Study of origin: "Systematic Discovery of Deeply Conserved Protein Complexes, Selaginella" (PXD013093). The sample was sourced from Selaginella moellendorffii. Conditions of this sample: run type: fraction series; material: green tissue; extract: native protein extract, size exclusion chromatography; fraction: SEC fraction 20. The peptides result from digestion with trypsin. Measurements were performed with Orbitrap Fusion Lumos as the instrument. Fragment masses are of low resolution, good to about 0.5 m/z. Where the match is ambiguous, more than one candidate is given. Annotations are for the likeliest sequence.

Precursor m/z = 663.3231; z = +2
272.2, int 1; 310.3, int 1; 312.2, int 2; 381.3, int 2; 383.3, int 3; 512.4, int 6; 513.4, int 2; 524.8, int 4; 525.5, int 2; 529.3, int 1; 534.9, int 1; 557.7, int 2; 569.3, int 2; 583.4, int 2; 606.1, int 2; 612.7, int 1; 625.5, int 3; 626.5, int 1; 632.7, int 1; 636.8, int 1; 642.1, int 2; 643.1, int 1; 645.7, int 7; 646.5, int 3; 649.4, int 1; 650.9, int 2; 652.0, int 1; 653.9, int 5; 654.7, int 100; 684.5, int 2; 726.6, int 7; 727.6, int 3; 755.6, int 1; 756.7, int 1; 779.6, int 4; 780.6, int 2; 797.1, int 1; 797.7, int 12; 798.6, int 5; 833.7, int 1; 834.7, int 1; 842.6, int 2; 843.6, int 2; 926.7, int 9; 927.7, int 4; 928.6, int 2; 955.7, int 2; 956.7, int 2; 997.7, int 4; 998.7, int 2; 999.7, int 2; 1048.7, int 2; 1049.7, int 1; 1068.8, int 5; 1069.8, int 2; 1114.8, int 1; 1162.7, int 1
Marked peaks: b3-NH3 (312.2), y3 (381.3), b4-NH3 (383.3), b6-NH3 (583.4), y5 (625.5), y5 iso1 (626.5), parent-H2O 2+ (654.7), b7-NH3 (684.5), y6 (726.6), y6 iso1 (727.6), y7-H2O (779.6), y7 (797.7), y7 iso1 (798.6), y8 (926.7), y9 (997.7), y10 (1068.8), y10 iso1 (1069.8)
Proposed peptide: QEAAEATLMAYK (very strong)
Monoisotopic mass: 1324.6333 Da | Mass error: -1.2 ppm | Bond coverage: 7 of 11 | Protein match: 14-3-3 domain-containing protein (SELMODRAFT_229825, D8QPI4) | Position in protein: 147-158 | Organism: Selaginella moellendorffii | Observed mass: 1324.632 Da | Residues the ladder does not order: Q1-E2, L8-M9, A10-K12